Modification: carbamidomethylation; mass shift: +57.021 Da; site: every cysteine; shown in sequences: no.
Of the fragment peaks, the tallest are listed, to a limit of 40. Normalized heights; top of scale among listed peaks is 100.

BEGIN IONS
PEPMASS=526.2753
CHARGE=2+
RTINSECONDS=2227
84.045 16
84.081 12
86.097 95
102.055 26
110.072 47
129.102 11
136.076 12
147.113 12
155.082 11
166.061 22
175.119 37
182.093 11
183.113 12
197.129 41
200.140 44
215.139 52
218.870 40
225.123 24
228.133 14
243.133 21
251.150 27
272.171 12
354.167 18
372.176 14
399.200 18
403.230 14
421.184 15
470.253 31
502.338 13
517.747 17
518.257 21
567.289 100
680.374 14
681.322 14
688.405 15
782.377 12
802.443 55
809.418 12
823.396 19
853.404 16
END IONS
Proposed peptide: ELEIPAHDK [confident]
Modified residues: none | Formula: C46H74N12O16 | Backbone bonds with an ion: 5 of 8 | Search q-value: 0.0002 | Neutral mass: 1050.536 Da | Order not fixed by the main ion series: E1-L2, P5-A6, H7-D8
Explained peaks:
147.113 y1
399.200 y3
567.289 y5
680.374 y6
809.418 y7
243.133 b2
372.176 b3
129.102 y1-H2O
225.123 b2-H2O
354.167 b3-H2O
102.055 a1
215.139 a2
421.184 internal PAHD
84.045 E-H2O immonium
84.081 K-NH3 immonium
86.097 L/I immonium
110.072 H immonium

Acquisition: The sample derives from Drosophila melanogaster. Experimental condition: material: flight muscle. The protease here was trypsin. Fragmentation was carried out by HCD, with Q Exactive HF as the instrument.